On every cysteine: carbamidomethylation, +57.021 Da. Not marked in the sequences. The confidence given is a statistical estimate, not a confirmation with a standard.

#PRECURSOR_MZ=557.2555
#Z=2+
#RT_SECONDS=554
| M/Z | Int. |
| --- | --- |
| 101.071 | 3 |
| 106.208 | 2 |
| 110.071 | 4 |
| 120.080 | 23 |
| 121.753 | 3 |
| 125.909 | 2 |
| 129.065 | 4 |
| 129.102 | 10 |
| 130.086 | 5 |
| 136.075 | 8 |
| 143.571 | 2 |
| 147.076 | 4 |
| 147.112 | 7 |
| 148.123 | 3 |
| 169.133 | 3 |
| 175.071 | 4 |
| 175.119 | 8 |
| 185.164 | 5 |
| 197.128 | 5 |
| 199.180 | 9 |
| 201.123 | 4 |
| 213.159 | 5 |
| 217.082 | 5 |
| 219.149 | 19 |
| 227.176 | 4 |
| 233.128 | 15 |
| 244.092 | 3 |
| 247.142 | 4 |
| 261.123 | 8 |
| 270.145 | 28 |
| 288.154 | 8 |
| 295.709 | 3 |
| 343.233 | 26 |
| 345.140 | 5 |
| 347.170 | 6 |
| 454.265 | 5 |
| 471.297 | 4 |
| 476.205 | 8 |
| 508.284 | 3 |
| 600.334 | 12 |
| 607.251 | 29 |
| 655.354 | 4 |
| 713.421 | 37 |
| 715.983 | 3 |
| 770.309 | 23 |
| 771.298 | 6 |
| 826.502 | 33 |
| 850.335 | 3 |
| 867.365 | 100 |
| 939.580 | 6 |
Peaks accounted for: immonium F 120.080 | immonium Y 136.075 | y1 175.119 | a2 219.149 | int. PY-CO 233.128 | b2 247.142 | int. PY 261.123 | y3 347.170 | y4 476.205 | y5 607.251 | y6 770.309 | y7-NH3 850.335 | y7 867.365
Top candidate: VFPYMEGDR (confidence 0.99)
PTMs: none
Chemical formula: C50H72N12O15S
Precursor mass error: +0.3 ppm
Neutral mass: 1112.496 Da
Residues whose order the peaks leave open: V1-F2, G7-D8

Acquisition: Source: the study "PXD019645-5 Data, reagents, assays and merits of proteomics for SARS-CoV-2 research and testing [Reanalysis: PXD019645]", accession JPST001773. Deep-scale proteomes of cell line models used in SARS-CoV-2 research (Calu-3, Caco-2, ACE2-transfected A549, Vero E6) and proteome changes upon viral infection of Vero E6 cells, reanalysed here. Protease for the digest: trypsin. Spectra were acquired on Orbitrap Fusion Lumos.